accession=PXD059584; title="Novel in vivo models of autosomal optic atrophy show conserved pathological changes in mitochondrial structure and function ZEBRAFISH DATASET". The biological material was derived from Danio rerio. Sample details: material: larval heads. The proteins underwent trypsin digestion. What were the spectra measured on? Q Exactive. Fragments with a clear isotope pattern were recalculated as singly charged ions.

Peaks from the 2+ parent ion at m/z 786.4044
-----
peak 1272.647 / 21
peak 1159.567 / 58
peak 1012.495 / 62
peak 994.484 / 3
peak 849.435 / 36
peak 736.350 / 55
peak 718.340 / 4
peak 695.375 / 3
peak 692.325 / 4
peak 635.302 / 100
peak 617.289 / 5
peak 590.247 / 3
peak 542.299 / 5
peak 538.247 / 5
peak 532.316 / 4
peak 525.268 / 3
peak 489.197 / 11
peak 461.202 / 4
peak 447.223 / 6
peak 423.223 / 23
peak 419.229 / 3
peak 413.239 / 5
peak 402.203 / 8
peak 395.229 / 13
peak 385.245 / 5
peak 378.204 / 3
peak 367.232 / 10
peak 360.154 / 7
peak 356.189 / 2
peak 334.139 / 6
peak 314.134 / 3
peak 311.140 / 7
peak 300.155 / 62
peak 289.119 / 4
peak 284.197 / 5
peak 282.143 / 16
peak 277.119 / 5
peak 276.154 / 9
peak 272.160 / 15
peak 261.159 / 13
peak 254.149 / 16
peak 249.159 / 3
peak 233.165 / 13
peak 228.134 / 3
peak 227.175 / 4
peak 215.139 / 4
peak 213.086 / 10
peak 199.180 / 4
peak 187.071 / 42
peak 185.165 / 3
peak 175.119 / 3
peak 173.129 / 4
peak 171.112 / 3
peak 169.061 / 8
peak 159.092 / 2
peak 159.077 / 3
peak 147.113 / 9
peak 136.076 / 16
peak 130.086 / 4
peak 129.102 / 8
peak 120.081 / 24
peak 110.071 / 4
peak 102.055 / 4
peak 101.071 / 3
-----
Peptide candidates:
  EGILFYITPDFEK (firm)
Modifications: none
Chemical formula: C76H110N14O22
Calculated mass: 1570.7919 Da
Precursor error: +1.5 ppm
Backbone bonds with an ion: 11 of 12
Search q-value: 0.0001
Protein: Transporter (slc6a1a, F1QUY7)
Residues: 265-277
Neutral mass: 1570.794 Da
Fragment matches:
-----
peak 1272.647 / 21 y10
peak 1159.567 / 58 y9
peak 1012.495 / 62 y8
peak 994.484 / 3 y8-H2O
peak 849.435 / 36 y7
peak 736.350 / 55 y6
peak 718.340 / 4 y6-H2O
peak 695.375 / 3 n/a
peak 692.325 / 4 n/a
peak 635.302 / 100 y5
peak 617.289 / 5 y5-H2O
peak 590.247 / 3 n/a
peak 542.299 / 5 b5-H2O
peak 538.247 / 5 y4
peak 532.316 / 4 n/a
peak 525.268 / 3 internal FYIT
peak 489.197 / 11 internal PDFE
peak 461.202 / 4 internal TPDF
peak 447.223 / 6 n/a
peak 423.223 / 23 y3
peak 419.229 / 3 n/a
peak 413.239 / 5 b4
peak 402.203 / 8 n/a
peak 395.229 / 13 b4-H2O
peak 385.245 / 5 a4
peak 378.204 / 3 internal YIT
peak 367.232 / 10 n/a
peak 360.154 / 7 internal PDF
peak 356.189 / 2 n/a
peak 334.139 / 6 n/a
peak 314.134 / 3 internal TPD
peak 311.140 / 7 internal FY
peak 300.155 / 62 b3
peak 289.119 / 4 n/a
peak 284.197 / 5 internal GIL
peak 282.143 / 16 b3-H2O
peak 277.119 / 5 internal FE
peak 276.154 / 9 y2
peak 272.160 / 15 a3
peak 261.159 / 13 internal LF
peak 254.149 / 16 n/a
peak 249.159 / 3 n/a
peak 233.165 / 13 internal LF-CO
peak 228.134 / 3 n/a
peak 227.175 / 4 internal IL
peak 215.139 / 4 internal IT
peak 213.086 / 10 internal PD
peak 199.180 / 4 internal IL-CO
peak 187.071 / 42 b2
peak 185.165 / 3 n/a
peak 175.119 / 3 n/a
peak 173.129 / 4 n/a
peak 171.112 / 3 internal GI
peak 169.061 / 8 b2-H2O
peak 159.092 / 2 n/a
peak 159.077 / 3 a2
peak 147.113 / 9 y1
peak 136.076 / 16 imm Y
peak 130.086 / 4 y1-NH3
peak 129.102 / 8 y1-H2O
peak 120.081 / 24 imm F
peak 110.071 / 4 n/a
peak 102.055 / 4 a1
peak 101.071 / 3 n/a
-----